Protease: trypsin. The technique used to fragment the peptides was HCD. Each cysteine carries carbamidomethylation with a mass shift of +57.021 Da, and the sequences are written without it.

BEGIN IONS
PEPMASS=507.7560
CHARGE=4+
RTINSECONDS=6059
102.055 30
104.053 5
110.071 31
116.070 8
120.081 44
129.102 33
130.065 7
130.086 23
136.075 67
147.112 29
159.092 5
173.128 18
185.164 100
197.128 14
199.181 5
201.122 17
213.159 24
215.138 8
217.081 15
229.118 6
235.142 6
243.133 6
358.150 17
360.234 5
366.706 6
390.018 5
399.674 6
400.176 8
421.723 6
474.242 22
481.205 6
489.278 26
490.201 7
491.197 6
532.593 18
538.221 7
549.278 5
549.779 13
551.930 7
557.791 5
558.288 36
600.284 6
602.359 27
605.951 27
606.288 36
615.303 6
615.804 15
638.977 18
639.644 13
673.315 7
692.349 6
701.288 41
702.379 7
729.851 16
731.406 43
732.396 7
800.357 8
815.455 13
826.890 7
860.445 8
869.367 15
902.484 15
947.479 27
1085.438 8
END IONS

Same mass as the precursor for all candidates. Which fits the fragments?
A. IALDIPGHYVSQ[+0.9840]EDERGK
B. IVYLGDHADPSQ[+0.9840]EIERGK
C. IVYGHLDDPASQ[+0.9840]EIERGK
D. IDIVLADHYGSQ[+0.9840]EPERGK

Candidate C. Ion matches (b and y): 6 for A, 13 for B, 17 for C and 6 for D.

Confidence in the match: confident
Peak labels:
immonium E	102.06
immonium H	110.07
y1-H2O	129.10
y1-NH3	130.09
immonium Y	136.08
y1	147.11
a2	185.16
internal LD-CO	201.12
b2	213.16
internal EI-CO	215.14
internal SQ[+0.9840]	217.08
internal LD	229.12
internal EI	243.13
internal YGH	358.15
y3	360.23
y7-H2O^2+	421.72
y8^2+	474.24
internal HLDD	481.21
y4	489.28
y14^3+	532.59
y10-H2O^2+	549.28
y10-NH3^2+	549.78
y10^2+	558.29
y5	602.36
y16^3+	605.95
y16^3+ iso1	606.29
y11^2+	615.80
y17^3+	638.98
y12^2+	673.32
y13^2+	729.85
y6	731.41
y15^2+	826.89
y7	860.45
y8	947.48